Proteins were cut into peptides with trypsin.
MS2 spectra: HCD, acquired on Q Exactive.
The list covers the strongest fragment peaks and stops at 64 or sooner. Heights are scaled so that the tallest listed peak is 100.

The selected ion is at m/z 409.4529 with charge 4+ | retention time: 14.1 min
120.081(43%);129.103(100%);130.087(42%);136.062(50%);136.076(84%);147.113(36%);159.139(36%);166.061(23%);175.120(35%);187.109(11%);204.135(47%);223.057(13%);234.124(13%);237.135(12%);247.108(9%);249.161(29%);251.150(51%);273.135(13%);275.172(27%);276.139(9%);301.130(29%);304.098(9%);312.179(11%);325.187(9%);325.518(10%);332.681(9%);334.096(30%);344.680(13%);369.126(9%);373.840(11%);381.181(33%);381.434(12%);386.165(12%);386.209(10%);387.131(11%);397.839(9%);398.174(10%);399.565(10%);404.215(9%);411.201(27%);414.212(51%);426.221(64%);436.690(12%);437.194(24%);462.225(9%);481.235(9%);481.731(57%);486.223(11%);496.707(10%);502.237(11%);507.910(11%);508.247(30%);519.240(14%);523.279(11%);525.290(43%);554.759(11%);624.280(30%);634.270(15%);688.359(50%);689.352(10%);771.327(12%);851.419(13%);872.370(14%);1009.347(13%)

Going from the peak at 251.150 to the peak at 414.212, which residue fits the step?
With a residue mass of 163.063, tyrosine (Y) matches the gap of 163.062.

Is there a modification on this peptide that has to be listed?
The answer is no.

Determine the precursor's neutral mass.
Multiplying (m/z − 1.00728) by 4 gives a neutral mass of 1633.782 Da.

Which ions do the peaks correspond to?
y1 147.113 | y2 204.135 | y3 275.172 | y4 404.215 | y5 519.240 | y6 634.270 | y7 771.327 | y7++ 386.165 | y8 872.370 | y8++ 436.690 | y9++ 486.223 | y10++ 554.759 | y12+++ 462.225 | y13+++ 507.910 | y13++++ 381.181 | b2 251.150 | b3 414.212 | b5++ 332.681 | b10+++ 411.201 | y1-H2O 129.103 | y1-NH3 130.087 | y2-NH3 187.109 | y4-H2O 386.209 | Imm-Y 136.076 | y13++++ iso1 381.434

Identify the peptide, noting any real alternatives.
#1 LHYLHVTHDDEAGK: very high